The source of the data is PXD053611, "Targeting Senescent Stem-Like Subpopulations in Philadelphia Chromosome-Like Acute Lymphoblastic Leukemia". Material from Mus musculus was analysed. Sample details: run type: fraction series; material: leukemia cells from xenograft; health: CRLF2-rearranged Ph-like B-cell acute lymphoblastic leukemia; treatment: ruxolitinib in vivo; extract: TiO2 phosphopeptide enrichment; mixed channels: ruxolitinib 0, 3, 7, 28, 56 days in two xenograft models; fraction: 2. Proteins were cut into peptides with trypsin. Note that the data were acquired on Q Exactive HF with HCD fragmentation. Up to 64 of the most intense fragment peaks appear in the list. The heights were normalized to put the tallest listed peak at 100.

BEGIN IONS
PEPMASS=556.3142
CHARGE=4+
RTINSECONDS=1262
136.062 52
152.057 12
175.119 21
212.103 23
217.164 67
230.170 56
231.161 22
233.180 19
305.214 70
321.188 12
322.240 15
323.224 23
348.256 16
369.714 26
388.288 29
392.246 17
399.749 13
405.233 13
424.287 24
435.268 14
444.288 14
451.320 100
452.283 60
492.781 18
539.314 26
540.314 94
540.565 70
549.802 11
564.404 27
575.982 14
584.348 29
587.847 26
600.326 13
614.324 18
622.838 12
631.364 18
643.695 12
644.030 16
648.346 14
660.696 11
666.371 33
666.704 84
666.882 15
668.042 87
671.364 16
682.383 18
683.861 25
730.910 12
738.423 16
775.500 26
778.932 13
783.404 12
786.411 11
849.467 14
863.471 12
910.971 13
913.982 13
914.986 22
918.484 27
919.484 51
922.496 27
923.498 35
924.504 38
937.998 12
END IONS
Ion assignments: y1 (451.32) | y2 (564.40) | y4 (775.50) | y8²⁺ (587.85) | y9²⁺ (631.36) | y10²⁺ (666.88) | y12²⁺ (730.91) | b1²⁺ (231.16) | b3-NH3 (648.35) | parent-CH4SO⁴⁺ (540.31) | intact tag (305.21) | parent-CH4SO⁴⁺ M+1 (540.57)
Candidate: [TMTpro]-RM[Oxidation]GPGAASGGERPNLK[TMTpro]
Confidence in the match: 0.99
Modifications: a TMTpro tag on the N-terminus, oxidation on M2 and a TMTpro tag on K16; Precursor error: +1.4 ppm; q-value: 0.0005; Taxon: Mus musculus; Stretches of unproven order: M2-P4, G5-A6, G9-R12, P13-N14